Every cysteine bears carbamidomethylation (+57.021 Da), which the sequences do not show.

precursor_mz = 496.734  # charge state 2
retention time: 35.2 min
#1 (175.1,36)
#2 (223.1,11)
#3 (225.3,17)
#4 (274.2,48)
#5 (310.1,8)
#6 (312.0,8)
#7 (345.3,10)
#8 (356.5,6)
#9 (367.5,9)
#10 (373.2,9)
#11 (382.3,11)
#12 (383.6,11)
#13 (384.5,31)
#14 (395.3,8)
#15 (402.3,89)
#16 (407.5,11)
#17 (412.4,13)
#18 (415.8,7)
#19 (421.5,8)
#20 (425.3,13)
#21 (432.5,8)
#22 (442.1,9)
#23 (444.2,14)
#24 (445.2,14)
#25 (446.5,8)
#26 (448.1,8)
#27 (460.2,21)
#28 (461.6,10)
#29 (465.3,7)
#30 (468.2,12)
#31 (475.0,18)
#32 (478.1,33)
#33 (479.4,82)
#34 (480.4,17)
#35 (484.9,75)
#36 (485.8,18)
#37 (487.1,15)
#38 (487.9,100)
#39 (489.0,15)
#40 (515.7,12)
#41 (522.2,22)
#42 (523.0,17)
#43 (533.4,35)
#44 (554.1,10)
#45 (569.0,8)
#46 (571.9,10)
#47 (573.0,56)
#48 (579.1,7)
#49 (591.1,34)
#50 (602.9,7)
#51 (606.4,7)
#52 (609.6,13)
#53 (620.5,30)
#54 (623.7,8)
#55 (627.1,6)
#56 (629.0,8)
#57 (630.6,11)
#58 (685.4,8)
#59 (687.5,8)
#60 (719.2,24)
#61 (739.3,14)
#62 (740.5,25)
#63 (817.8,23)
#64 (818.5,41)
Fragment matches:
| m/z | ion |
|---|---|
| 175.1 | y1 +R |
| 274.2 | y2 +V |
| 402.3 | y3 +Q |
| 533.4 | y4 +M |
| 620.5 | y5 +S |
| 384.5 | y6(2+) +F |
| 373.2 | b3 +(pyro)-QNF |
| 460.2 | b4 +S |
| 591.1 | b5 +M |
| 719.2 | b6 +Q |
| 818.5 | b7 +V |
| 345.3 | a3 |
| 487.9 | prec-H2O(2+) |
Top candidate: (pyro)-QNFSMQVR, firm, 99%
Mods: cyclisation to pyroglutamate on the N-terminus | Elemental formula: C42H65N13O13S | Matched intensity: 39% | Observed mass: 991.453 Da

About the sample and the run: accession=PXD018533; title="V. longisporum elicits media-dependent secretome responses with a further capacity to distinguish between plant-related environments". The sample is from Verticillium longisporum. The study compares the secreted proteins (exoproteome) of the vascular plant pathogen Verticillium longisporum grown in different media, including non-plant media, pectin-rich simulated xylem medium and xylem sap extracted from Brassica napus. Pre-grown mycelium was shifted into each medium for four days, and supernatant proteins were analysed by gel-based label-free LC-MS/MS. Conditions of this sample: strain: Vl43; material: culture supernatant (exoproteome); medium: simulated xylem medium; time: 4 days in test medium after 4 days pre-culture. The digestion used trypsin. Which instrument and fragmentation? LTQ Orbitrap Velos and CID. Fragment tolerance: 0.5 m/z.